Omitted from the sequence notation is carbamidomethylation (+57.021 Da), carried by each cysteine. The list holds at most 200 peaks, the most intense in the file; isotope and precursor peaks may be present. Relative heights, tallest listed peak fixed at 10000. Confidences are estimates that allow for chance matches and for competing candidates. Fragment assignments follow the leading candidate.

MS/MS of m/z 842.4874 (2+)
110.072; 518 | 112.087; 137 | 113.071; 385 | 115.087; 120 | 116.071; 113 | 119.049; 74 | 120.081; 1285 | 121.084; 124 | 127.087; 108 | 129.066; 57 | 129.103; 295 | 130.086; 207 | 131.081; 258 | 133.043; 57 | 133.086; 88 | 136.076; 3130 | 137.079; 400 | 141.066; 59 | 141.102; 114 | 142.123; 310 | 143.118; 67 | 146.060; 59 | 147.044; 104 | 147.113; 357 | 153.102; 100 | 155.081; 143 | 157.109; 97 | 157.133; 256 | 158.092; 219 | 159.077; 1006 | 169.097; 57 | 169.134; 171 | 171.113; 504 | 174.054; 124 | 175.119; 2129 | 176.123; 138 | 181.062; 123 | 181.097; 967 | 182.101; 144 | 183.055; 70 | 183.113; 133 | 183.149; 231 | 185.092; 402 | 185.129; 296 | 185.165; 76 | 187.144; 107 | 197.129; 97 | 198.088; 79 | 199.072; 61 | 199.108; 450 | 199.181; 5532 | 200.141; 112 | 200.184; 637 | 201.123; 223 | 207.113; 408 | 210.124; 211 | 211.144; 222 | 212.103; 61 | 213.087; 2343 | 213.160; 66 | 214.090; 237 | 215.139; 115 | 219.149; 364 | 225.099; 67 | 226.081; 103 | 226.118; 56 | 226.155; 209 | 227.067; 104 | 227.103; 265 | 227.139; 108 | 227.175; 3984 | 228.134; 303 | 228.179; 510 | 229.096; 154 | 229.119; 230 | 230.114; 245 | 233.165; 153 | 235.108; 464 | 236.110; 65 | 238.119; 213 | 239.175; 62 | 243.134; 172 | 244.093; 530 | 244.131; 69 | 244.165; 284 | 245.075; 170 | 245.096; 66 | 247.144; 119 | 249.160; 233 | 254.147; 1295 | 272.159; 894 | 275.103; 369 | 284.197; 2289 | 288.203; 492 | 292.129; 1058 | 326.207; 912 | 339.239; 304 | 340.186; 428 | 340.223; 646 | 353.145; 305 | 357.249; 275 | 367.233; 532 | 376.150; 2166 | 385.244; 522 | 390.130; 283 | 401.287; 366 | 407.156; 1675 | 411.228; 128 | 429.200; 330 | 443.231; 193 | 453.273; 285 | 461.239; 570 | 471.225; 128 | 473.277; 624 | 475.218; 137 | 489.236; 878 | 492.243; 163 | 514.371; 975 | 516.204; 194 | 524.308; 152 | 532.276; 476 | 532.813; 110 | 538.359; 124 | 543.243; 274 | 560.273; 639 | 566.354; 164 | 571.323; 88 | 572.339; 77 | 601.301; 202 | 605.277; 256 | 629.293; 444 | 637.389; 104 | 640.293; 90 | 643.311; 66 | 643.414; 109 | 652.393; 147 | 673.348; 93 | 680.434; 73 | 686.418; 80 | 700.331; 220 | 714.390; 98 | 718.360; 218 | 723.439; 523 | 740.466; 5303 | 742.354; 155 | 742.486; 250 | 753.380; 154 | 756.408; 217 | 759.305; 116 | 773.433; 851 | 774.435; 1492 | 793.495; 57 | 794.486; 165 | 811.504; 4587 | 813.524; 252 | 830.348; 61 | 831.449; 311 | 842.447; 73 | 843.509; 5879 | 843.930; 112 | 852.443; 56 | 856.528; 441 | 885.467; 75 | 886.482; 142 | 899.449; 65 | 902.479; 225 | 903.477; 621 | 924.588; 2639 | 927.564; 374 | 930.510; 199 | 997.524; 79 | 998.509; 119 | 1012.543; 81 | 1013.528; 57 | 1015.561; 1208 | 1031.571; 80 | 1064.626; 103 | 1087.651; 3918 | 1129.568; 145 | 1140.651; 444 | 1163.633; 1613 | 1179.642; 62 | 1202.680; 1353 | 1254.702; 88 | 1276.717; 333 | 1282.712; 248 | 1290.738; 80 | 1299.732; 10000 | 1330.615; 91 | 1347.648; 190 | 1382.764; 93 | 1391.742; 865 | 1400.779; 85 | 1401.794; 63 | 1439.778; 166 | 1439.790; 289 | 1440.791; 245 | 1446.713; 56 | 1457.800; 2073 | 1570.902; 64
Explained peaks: 175.119 (y1), 288.203 (y2), 401.287 (y3), 514.371 (y4), 643.414 (y5), 740.466 (y6), 811.504 (y7), 924.588 (y8), 1087.651 (y9), 1202.680 (y10), 1299.732 (y11), 1400.779 (y12), 1457.800 (y13), 227.175 (b2), 284.197 (b3), 385.244 (b4), 157.109 (y1-H2O), 158.092 (y1-NH3), 723.439 (y6-NH3), 793.495 (y7-H2O), 1282.712 (y11-NH3), 1382.764 (y12-H2O), 1439.790 (y13-H2O), 367.233 (b4-H2O), 199.181 (a2), 357.249 (a4), 131.081 (int GT-CO), 141.066 (int GT-H2O), 141.102 (int AP-CO), 143.118 (int LG-CO), 157.133 (int LA-CO), 159.077 (int GT), 169.097 (int AP), 171.113 (int LG), 181.097 (int TP-H2O), 185.092 (int PD-CO), 185.129 (int LA), 199.108 (int TP), 213.087 (int PD), 215.139 (int EL-CO), 227.103 (int PE), 243.134 (int EL), 272.159 (int LGT), 340.186 (int PEL), 376.150 (int PDY), 453.273 (int PELL), 489.236 (int PDYL), 560.273 (int PDYLA), 566.354 (int PELLL), 112.087 (imm(R-NH3)), 136.076 (imm(Y)), 137.079 (imm(Y)+i), 176.123 (y1+i), 182.101 (int TP-H2O+i), 200.184 (a2+i), 214.090 (int PD+i), 228.179 (b2+i), 1401.794 (y12+i), 1440.791 (y13-H2O+i)
Putative peptide: ILGTPDYLAPELLLR, probability 99%
Modifications: none | Theoretical neutral mass: 1682.9607 Da | Precursor mass error: -0.3 ppm | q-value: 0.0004 | Observed mass: 1682.960 Da | Order not shown by the fragments: none

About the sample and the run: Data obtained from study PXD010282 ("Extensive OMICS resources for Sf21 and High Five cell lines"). Species listed for the study: Spodoptera frugiperda and Trichoplusia ni. Conditions of this sample: strain: Sf21; material: cells; extract: tryptic peptides, high pH reversed-phase prefractionated; method: MaxQuant Andromeda peak list, HCD FTMS. The digest was prepared with trypsin. Note that fragments of known charge are reported as if singly charged.